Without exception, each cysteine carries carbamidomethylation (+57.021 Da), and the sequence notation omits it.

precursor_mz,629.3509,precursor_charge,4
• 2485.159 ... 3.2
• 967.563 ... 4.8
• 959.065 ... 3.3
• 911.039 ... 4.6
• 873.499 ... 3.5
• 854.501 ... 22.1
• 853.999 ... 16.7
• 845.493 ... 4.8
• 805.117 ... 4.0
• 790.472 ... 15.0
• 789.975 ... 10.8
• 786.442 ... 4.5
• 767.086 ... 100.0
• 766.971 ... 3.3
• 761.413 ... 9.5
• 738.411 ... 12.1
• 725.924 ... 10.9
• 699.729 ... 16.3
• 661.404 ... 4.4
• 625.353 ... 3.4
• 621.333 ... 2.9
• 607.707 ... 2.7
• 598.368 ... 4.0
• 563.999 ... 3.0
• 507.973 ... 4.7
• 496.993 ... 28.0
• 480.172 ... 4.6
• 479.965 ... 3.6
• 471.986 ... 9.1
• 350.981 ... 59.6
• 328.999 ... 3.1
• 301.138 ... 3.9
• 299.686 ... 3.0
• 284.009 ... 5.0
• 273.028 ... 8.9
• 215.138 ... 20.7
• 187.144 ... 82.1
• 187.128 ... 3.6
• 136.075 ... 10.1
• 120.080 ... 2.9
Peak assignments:
y12++: 661.404
y13++: 725.924
y14++: 789.975
y15++: 853.999
y17++: 967.563
y18+++: 699.729
y20+++: 767.086
b2: 215.138
y15-NH3++: 845.493
a2: 187.144
internal SDYN: 480.172
imm(Y): 136.075
y14++ 13C: 790.472
y15++ 13C: 854.501
Interpretation: TLSDYNIQKESTLHLVLRLRGG at M+1
Confidence: highly likely
Chemical formula: C110H185N33O34
Neutral mass: 2513.374 Da (M+1 peak)
Residues the ladder does not order: T1-L2, S3-D4, N6-I7, S11-G22

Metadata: The sample originates from Homo sapiens. Method used for fragmentation: HCD.